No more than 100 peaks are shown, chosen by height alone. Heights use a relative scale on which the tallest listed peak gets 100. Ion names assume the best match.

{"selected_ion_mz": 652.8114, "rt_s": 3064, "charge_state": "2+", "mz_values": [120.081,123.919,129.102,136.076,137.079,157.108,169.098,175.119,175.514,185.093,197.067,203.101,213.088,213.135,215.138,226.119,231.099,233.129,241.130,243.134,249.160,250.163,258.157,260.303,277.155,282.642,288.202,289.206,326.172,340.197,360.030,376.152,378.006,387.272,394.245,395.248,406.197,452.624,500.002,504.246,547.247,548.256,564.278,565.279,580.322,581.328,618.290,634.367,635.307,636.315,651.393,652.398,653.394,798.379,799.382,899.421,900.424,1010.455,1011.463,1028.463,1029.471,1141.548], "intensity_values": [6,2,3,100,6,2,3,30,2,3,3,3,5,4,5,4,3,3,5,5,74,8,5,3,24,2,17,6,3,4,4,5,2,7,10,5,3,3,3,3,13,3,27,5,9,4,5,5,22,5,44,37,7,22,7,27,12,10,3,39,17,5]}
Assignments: 136.076 imm(Y), 137.079 imm(Y) M+1, 157.108 y1-H2O, 169.098 AP internal, 175.119 y1, 203.101 ET-CO internal, 213.088 ET-H2O internal, 215.138 LE-CO internal, 231.099 ET internal, 243.134 LE internal, 249.160 a2, 250.163 a2 M+1, 277.155 b2, 406.197 b3, 547.247 y4-NH3, 548.256 y4-NH3 M+1, 564.278 y4, 565.279 y4 M+1, 618.290 y5-NH3, 635.307 y5, 636.315 y5 M+1, 798.379 y6, 799.382 y6 M+1, 899.421 y7, 900.424 y7 M+1, 1010.455 y8-H2O, 1011.463 y8-H2O M+1, 1028.463 y8, 1029.471 y8 M+1, 1141.548 y9
Likeliest peptide: YLETYAPYER (almost certain, 99%)
Modifications: none | Formula: C61H85N13O19 | Monoisotopic mass: 1303.6085 Da | Error: -0.2 ppm | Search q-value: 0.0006 | Taxon: Salpingoeca rosetta

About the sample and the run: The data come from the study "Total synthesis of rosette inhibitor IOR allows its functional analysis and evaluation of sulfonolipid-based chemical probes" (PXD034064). The sample was digested using trypsin.